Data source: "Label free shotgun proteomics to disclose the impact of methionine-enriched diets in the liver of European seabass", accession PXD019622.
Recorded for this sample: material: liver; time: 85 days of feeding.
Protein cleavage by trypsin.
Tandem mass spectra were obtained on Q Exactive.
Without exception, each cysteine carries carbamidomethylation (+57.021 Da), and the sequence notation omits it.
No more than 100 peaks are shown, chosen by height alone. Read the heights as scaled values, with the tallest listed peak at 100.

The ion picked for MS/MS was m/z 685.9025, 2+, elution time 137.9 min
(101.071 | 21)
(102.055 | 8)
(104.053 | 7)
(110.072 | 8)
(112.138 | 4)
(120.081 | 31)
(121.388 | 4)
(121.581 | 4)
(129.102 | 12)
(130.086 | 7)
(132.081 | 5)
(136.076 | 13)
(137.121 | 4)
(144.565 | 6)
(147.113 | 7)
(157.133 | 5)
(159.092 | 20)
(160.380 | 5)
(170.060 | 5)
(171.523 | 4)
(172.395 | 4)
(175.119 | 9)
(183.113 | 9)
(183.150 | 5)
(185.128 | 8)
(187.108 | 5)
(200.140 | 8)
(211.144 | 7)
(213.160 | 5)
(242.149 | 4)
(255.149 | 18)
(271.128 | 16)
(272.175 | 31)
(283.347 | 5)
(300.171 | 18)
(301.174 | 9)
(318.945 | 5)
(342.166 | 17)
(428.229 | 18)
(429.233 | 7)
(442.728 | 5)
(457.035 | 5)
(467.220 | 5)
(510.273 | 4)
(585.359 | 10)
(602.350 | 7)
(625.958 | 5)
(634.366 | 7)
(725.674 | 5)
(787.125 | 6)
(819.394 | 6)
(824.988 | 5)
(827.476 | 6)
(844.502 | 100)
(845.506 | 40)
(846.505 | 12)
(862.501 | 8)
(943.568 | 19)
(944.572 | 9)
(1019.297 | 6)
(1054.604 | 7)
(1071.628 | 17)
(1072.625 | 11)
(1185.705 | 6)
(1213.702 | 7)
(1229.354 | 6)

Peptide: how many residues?
A total of 11 residues.

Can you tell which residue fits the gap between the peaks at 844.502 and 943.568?
Observed difference: 99.066. Matching residue: valine (V). Residue mass: 99.068.

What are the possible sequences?
WLQVPLVFNVR (secure, 99%)

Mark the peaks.
* 101.071 = Q immonium
* 120.081 = F immonium
* 159.092 = W immonium
* 175.119 = y1
* 183.150 = int(PL-28)
* 211.144 = int(PL)
* 213.160 = int(LV)
* 242.149 = int(LQ)
* 272.175 = a2
* 300.171 = b2
* 428.229 = b3
* 429.233 = b3 isotope
* 510.273 = b4-17
* 634.366 = y5
* 827.476 = y7-17
* 844.502 = y7
* 845.506 = y7 isotope
* 846.505 = y7 2nd isotope
* 943.568 = y8
* 944.572 = y8 isotope
* 1054.604 = y9-17
* 1071.628 = y9
* 1072.625 = y9 isotope